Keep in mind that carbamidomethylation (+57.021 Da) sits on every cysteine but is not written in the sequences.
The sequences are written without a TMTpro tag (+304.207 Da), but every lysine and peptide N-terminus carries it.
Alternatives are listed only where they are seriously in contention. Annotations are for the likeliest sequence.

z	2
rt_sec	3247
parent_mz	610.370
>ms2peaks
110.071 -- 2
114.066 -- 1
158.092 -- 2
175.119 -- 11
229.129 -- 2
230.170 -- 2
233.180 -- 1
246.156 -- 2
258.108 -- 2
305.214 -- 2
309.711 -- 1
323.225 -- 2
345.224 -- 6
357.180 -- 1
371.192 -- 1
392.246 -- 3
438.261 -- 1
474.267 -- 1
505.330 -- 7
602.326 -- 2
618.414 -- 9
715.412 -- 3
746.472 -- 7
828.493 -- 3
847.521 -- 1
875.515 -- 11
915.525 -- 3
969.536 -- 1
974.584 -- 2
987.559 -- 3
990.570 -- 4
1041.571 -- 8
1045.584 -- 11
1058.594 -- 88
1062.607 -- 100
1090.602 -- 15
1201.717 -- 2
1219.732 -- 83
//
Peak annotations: 158.092 (y_1-NH3), 175.119 (y_1), 229.129 (y_2-NH3), 246.156 (y_2), 305.214 (whole tag), 345.224 (y_3), 392.246 (b_1), 474.267 (y_4), 505.330 (b_2), 602.326 (y_5), 618.414 (b_3), 715.412 (y_6), 746.472 (b_4), 828.493 (y_7), 847.521 (a_5), 875.515 (b_5), 974.584 (b_6), 1219.732 (prec)
Peptide call: SIIQEVAR (confidence 99%)
Mods: only the fixed ones; Cleavages seen: 7 of 7; Precursor neutral mass: 1218.725 Da; Residues the ladder does not order: none

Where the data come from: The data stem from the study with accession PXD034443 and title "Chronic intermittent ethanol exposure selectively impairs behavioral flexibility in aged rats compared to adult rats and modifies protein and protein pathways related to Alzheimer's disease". Species of origin: Rattus norvegicus. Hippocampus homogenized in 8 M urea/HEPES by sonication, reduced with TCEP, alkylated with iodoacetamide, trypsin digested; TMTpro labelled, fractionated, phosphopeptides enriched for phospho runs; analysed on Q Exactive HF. Peptides were produced with trypsin as the protease. Instrument: Q Exactive HF.